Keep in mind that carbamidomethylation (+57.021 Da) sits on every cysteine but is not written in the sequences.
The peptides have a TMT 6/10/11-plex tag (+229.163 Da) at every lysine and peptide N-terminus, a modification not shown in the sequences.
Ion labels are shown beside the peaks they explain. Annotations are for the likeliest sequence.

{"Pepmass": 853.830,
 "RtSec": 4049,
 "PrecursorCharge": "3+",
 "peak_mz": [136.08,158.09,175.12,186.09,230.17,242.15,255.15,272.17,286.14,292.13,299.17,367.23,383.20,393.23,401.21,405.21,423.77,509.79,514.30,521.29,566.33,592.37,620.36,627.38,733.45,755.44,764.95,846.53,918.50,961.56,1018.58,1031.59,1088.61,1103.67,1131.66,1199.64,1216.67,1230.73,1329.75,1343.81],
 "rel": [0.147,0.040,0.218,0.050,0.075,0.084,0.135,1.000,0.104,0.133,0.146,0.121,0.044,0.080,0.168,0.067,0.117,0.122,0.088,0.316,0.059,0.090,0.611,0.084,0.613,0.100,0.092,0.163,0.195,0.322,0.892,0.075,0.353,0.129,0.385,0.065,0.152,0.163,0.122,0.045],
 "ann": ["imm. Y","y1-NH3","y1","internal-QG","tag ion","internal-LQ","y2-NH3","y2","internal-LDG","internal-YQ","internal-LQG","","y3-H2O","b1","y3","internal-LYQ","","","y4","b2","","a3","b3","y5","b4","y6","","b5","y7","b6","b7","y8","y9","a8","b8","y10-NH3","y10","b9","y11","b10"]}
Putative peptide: YQVLLDGLVLQGLYQLLEPR
Certainty: 99%
Modified residues: only the fixed ones | Chemical formula: C117[13C]4H196N27[15N]O32 | Backbone bonds with an ion: 19 of 19 | Source protein: V-type proton ATPase subunit E 1 (Atp6v1e1, Q6PCU2) | Position in protein: 112-131 | Precursor neutral mass: 2558.468 Da | Order not shown by the fragments: none

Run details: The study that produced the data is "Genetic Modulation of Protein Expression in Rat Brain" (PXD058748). Sampled organism(s): Rattus norvegicus. The sample: material: whole brain. Proteins were cut into peptides with trypsin. Fragment spectra were generated by HCD and measured on Orbitrap Fusion.